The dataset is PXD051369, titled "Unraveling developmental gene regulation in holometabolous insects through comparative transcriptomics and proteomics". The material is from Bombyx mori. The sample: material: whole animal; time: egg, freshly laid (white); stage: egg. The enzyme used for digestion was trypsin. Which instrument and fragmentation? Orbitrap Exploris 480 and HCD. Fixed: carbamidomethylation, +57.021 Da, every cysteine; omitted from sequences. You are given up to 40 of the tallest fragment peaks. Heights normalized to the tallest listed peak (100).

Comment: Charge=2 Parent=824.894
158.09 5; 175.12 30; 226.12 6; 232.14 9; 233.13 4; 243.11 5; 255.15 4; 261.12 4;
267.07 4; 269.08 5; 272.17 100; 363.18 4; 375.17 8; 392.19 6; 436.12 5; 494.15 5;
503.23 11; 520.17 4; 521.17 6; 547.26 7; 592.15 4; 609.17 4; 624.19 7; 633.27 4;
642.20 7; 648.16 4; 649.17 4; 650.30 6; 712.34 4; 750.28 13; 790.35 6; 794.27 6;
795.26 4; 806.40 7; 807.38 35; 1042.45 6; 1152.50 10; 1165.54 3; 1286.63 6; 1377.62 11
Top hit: PQHGNFNEQLPDPR
Est. probability: 0.75
Alternative assignments: another sequence or form [0.25]
Fragment annotation:
- y1, 175.12
- y2, 272.17
- y11, 1286.63
- y12²⁺, 712.34
- b2, 226.12
- b3, 363.18
- b10, 1165.54
- b12, 1377.62
- y1-NH3, 158.09
- y2-NH3, 255.15